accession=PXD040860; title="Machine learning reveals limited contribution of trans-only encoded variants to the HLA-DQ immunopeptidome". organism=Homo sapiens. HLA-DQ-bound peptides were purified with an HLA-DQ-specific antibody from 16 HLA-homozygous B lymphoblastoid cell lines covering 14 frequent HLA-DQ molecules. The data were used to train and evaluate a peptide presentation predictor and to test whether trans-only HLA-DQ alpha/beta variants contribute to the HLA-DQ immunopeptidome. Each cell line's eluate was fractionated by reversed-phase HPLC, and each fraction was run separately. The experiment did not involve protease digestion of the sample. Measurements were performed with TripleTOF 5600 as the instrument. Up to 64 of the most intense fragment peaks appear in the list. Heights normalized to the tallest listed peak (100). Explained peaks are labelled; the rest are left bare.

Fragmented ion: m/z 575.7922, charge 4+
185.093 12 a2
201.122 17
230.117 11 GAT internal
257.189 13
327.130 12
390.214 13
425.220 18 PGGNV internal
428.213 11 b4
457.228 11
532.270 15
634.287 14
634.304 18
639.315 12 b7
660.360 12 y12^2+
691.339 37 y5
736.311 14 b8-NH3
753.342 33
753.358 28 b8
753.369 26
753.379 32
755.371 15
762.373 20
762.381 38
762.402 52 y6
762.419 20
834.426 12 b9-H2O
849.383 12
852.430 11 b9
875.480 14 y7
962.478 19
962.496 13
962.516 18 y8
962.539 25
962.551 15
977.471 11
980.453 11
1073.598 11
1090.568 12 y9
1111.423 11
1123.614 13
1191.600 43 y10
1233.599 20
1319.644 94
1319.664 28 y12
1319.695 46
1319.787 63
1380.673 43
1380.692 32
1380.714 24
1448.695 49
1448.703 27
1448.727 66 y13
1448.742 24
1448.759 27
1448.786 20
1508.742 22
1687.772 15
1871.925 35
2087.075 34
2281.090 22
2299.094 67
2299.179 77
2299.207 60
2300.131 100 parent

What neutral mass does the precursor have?
A neutral mass of 2299.140 Da follows from (m/z − 1.00728) × 4.

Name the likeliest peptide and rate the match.
DPSKPGGNVEGATQSLAEQMRK - very high

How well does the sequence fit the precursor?
The deviation from the calculated m/z of 575.7879 is +7.4 ppm.

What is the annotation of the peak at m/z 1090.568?
m/z 1090.568 represents y9, namely the last 9 residues (QSLAEQMRK), charge 1+.

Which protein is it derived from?
Sequestosome-1 (SQSTM1, Q13501), residues 292 to 313.